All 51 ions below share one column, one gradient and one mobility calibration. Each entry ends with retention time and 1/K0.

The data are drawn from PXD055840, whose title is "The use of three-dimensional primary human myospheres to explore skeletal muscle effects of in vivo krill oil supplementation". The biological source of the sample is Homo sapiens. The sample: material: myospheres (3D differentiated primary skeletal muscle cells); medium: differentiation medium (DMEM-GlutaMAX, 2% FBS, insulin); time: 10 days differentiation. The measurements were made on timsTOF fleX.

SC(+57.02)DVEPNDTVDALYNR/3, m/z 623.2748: 24.6 min, 1/K0 0.873
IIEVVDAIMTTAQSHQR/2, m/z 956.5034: 35.1 min, 1/K0 1.207
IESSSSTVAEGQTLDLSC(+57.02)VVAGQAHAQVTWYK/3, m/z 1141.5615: 33.8 min, 1/K0 1.093
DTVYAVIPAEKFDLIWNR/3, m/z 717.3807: 38.9 min, 1/K0 0.923
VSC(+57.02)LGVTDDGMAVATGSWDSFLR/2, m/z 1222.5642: 40.3 min, 1/K0 1.262
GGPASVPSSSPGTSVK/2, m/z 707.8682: 12.0 min, 1/K0 0.930
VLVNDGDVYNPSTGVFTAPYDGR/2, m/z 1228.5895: 32.5 min, 1/K0 1.236
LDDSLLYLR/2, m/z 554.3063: 32.4 min, 1/K0 0.858
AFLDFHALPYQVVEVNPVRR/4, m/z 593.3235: 35.4 min, 1/K0 0.869
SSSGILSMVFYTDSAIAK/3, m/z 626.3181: 41.2 min, 1/K0 0.870
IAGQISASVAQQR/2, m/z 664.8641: 15.4 min, 1/K0 0.913
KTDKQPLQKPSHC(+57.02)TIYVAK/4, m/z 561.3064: 8.9 min, 1/K0 0.859
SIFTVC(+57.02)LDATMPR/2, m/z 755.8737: 35.3 min, 1/K0 0.992
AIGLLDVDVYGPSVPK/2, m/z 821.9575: 36.2 min, 1/K0 1.047
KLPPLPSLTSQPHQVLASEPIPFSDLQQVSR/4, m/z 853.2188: 35.3 min, 1/K0 0.862
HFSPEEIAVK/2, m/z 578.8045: 18.4 min, 1/K0 0.875
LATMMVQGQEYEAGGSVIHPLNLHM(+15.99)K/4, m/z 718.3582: 28.0 min, 1/K0 0.906
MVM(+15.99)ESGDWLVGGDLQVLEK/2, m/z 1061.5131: 38.1 min, 1/K0 1.172
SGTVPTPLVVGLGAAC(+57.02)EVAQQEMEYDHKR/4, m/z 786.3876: 39.1 min, 1/K0 0.940
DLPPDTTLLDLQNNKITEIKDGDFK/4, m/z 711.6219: 33.5 min, 1/K0 0.906
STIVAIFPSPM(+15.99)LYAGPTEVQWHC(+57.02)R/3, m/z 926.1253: 36.8 min, 1/K0 0.964
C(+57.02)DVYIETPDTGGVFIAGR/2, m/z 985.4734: 32.4 min, 1/K0 1.119
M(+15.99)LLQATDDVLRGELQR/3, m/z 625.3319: 29.7 min, 1/K0 0.881
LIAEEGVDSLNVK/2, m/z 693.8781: 24.5 min, 1/K0 0.948
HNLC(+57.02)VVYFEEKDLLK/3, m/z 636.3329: 29.3 min, 1/K0 0.900
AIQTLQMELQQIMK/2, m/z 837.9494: 39.5 min, 1/K0 1.066
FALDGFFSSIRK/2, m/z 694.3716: 35.5 min, 1/K0 0.967
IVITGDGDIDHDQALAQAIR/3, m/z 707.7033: 28.3 min, 1/K0 0.945
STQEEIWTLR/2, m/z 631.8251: 28.2 min, 1/K0 0.891
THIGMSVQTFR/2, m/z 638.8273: 19.3 min, 1/K0 0.907
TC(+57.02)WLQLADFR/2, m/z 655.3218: 36.8 min, 1/K0 0.909
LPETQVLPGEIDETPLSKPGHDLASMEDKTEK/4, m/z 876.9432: 29.3 min, 1/K0 1.036
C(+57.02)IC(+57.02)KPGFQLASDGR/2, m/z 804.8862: 18.7 min, 1/K0 0.996
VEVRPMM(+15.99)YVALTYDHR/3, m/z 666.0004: 26.5 min, 1/K0 0.891
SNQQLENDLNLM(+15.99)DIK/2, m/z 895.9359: 28.3 min, 1/K0 1.074
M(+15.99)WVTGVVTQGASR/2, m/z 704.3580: 22.9 min, 1/K0 0.946
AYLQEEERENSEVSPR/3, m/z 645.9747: 13.7 min, 1/K0 0.860
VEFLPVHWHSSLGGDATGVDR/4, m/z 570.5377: 29.9 min, 1/K0 0.857
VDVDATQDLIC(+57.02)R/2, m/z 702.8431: 24.7 min, 1/K0 0.934
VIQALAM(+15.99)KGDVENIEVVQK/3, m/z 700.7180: 24.1 min, 1/K0 0.952
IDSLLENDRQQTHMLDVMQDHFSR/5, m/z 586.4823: 29.7 min, 1/K0 0.864
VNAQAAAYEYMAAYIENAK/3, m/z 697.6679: 39.6 min, 1/K0 0.917
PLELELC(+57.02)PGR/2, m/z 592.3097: 28.5 min, 1/K0 0.870
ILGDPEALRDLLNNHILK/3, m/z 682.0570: 37.0 min, 1/K0 0.918
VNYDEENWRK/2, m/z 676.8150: 13.0 min, 1/K0 0.897
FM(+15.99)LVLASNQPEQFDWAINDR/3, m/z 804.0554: 38.8 min, 1/K0 0.906
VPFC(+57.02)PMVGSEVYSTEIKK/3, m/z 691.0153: 29.2 min, 1/K0 0.925
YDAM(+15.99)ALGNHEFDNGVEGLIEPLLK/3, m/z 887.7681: 40.2 min, 1/K0 0.951
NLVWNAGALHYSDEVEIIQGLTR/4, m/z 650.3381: 38.9 min, 1/K0 0.884
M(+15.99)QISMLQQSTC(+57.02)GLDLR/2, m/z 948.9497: 30.6 min, 1/K0 1.108
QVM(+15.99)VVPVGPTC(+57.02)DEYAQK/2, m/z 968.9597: 23.1 min, 1/K0 1.088